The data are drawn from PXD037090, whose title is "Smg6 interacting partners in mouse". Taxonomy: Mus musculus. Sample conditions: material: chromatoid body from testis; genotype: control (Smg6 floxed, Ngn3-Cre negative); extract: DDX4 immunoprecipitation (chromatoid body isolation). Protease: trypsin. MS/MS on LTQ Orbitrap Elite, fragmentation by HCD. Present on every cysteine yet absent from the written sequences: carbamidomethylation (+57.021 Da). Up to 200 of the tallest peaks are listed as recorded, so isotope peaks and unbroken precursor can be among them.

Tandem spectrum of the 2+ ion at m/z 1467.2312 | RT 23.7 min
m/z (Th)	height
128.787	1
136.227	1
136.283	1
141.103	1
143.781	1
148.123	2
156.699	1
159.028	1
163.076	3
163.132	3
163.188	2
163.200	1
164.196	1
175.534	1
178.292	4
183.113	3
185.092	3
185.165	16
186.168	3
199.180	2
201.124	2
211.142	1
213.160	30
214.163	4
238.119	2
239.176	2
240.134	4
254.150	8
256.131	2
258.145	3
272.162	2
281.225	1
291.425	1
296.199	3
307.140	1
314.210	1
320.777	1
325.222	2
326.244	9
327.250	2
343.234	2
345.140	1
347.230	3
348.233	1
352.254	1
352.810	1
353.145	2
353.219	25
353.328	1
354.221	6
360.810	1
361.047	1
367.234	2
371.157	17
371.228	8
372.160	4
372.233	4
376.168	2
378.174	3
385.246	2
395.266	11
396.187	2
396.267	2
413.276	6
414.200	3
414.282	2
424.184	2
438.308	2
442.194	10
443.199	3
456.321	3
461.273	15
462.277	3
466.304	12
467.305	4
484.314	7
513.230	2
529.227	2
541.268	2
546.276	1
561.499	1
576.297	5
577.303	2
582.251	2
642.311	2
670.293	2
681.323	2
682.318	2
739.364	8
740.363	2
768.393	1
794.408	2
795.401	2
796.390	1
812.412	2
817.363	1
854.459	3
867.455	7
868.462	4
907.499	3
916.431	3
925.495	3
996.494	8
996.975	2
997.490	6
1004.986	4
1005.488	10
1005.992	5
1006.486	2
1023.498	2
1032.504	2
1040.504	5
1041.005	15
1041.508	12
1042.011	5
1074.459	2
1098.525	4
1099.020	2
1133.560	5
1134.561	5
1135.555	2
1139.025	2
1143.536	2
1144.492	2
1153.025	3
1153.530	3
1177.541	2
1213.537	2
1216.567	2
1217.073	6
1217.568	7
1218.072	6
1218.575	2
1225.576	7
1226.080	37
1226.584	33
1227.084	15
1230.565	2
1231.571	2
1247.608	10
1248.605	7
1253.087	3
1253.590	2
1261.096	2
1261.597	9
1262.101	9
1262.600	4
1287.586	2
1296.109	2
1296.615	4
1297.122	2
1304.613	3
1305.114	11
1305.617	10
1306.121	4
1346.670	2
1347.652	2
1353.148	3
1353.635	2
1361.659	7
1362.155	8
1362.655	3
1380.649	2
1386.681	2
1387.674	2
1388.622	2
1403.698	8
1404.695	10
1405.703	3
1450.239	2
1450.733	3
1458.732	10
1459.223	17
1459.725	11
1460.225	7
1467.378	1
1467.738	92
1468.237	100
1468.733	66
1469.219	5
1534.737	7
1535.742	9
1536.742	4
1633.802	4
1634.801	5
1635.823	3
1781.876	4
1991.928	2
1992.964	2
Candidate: VIISAPSADAPMFVMGVNHEKYDNSLK [0.99]
Bond coverage: 18 of 26
Neutral mass: 2932.448 Da
Residues whose order the peaks leave open: V1-I2, P6-D9, P11-F13, S25-K27
What each peak is: 347.23: y3, 461.27: y4, 576.30: y5, 739.36: y6, 867.46: y7, 996.49: y8, 1133.56: y9, 1247.61: y10, 1346.67: y11, 1403.70: y12, 1534.74: y13, 1633.80: y14, 1004.99: y17^2, 1040.50: y18^2, 1225.58: y22^2, 1261.10: y23^2, 1304.61: y24^2, 213.16: b2, 326.24: b3, 413.28: b4, 484.31: b5, 854.46: b9, 925.50: b10, 1230.57: y10-17, 1386.68: y12-17, 1991.93: y17-17, 1216.57: y22-18^2, 1217.07: y22-17^2, 1296.11: y24-17^2, 395.27: b4-18, 466.30: b5-18, 907.50: b10-18, 185.17: a2, 456.32: a5, 1458.73: precursor-17^2, 183.11: int IS-18, 185.09: int PS, 201.12: int IS, 238.12: int SAP-18, 240.13: int EK-18, 254.15: int ISA-18, 256.13: int SAP, 258.15: int EK, 272.16: int ISA, 296.20: int IIS-18, 314.21: int IIS, 345.14: int SADA, 371.16: int PSAD, 376.17: int PMF, 385.25: int IISA, 442.19: int PSADA, 186.17: a2+i, 214.16: b2+i, 327.25: b3+i, 348.23: y3+i, 372.16: int PSAD+i, 396.27: b4-18+i, 414.28: b4+i, 443.20: int PSADA+i, 462.28: y4+i, 467.31: b5-18+i, 577.30: y5+i, 740.36: y6+i, 868.46: y7+i, 997.49: y8+i, 1134.56: y9+i, 1135.56: y9+2i, 1217.57: y22-17^2+i, 1218.07: y22-17^2+2i, 1218.58: y22-17^2+3i, 1231.57: y10-17+i, 1248.61: y10+i, 1296.62: y24-17^2+i, 1297.12: y24-17^2+2i, 1387.67: y12-17+i, 1404.70: y12+i, 1405.70: y12+2i, 1459.22: precursor-17^2+i, 1459.73: precursor-17^2+2i, 1460.23: precursor-17^2+3i, 1535.74: y13+i, 1536.74: y13+2i, 1634.80: y14+i